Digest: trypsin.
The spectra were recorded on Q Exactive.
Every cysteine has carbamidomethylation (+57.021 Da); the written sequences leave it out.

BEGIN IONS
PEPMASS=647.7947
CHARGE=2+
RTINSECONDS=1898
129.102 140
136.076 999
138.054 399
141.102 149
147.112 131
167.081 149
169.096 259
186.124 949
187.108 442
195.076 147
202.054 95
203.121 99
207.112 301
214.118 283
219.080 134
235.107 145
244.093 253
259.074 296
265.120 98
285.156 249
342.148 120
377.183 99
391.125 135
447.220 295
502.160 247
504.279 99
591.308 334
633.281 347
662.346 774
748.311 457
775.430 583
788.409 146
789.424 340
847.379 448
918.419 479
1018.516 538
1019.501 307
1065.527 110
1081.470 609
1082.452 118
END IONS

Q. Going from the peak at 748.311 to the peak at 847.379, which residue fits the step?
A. That is a gap of 99.068, so it matches valine (V) (residue mass 99.068).

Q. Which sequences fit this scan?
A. NVYAVDADGNEK
Assignment confidence: 90%

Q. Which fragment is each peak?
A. y1-H2O+ at 129.102, imm Y at 136.076, y1+ at 147.112, a2+ at 186.124, internal-YA-CO at 207.112, b2+ at 214.118, internal-YA at 235.107, internal-NE at 244.093, b3+ at 377.183, y4+ at 447.220, y6+ at 633.281, y7+ at 748.311, y8+ at 847.379, y9+ at 918.419, y10+ at 1081.470

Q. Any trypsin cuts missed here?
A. Missed cleavages: none.

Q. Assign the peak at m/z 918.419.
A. The peak at m/z 918.419 comes from y9+, that is, the last 9 residues (AVDADGNEK), charge 1+.

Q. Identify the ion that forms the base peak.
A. m/z 136.076 is labelled imm Y, which refers to the immonium ion of tyrosine.